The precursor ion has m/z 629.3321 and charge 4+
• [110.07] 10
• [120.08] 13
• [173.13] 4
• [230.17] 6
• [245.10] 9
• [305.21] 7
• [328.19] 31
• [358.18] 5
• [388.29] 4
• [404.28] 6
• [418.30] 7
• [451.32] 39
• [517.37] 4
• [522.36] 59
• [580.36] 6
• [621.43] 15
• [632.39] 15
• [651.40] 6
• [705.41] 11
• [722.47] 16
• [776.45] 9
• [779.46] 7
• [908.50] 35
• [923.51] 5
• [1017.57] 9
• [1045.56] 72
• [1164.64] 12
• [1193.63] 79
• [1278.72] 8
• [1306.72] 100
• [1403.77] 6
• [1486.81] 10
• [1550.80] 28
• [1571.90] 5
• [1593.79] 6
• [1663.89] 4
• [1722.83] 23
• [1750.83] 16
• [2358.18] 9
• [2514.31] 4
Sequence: [TMTpro]-ITGEAFVQFASQELAEK[TMTpro] + a calcium ion in place of two protons (+37.947 Da) (site open)
Match confidence: 0.90
Protein match: Heterogeneous nuclear ribonucleoprotein F (Hnrnpf, Q9Z2X1)
Residues: 151-167
Species: Mus musculus
Assignments:
451.32 y1
580.36 y2
651.40 y3
418.30 b1
705.41 b4
776.45 b5
923.51 b6
1750.83 b13
1722.83 a13
2514.31 p
120.08 imm. F
305.21 tag ion

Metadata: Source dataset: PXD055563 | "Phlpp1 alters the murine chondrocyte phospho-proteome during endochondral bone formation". The analysed material came from Mus musculus. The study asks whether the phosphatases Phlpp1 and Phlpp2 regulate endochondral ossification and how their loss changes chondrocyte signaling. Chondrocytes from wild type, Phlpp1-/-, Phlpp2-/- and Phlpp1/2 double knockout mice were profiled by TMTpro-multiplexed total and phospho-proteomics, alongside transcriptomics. The sample: material: chondrocytes; extract: total protein (unenriched); fraction: 08. Protein cleavage by trypsin. These spectra were measured on Orbitrap Fusion Lumos.